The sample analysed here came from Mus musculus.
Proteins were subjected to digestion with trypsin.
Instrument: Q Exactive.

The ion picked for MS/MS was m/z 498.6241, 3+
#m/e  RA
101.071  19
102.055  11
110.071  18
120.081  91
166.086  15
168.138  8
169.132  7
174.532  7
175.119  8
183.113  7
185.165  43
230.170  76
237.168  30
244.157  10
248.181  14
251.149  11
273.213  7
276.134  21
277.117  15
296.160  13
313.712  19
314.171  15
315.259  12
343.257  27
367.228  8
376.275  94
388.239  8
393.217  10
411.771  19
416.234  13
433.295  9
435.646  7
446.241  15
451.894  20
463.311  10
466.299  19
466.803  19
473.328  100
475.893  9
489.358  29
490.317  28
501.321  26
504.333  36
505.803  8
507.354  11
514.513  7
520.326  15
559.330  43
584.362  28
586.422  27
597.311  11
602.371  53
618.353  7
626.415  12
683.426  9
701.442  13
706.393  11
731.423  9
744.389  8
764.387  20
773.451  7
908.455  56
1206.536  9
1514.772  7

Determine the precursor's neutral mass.
1492.850 Da, i.e. (m/z − 1.00728) × 3.

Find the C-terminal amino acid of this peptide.
K, that is, lysine.

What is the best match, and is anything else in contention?
[TMT6plex]-SELFSDLPK[TMT6plex]
ID confidence: 0.99

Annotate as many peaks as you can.
102.06 (imm E) | 120.08 (imm F) | 230.17 (intact tag) | 237.17 (y_2^2+) | 376.28 (y_1) | 446.24 (b_2) | 473.33 (y_2) | 559.33 (b_3) | 683.43 (y_4-H2O) | 701.44 (y_4) | 706.39 (b_4) | 908.46 (b_6)

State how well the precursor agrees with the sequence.
Calculated m/z: 498.6254; error: -2.6 ppm.

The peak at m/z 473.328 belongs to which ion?
Identity of m/z 473.328: y_2 - the last 2 residues (PK), charge 1+.

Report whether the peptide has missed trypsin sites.
It has none.

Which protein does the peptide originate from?
Probable arginine--tRNA ligase, mitochondrial (Rars2, Q3U186), residues 116 to 124.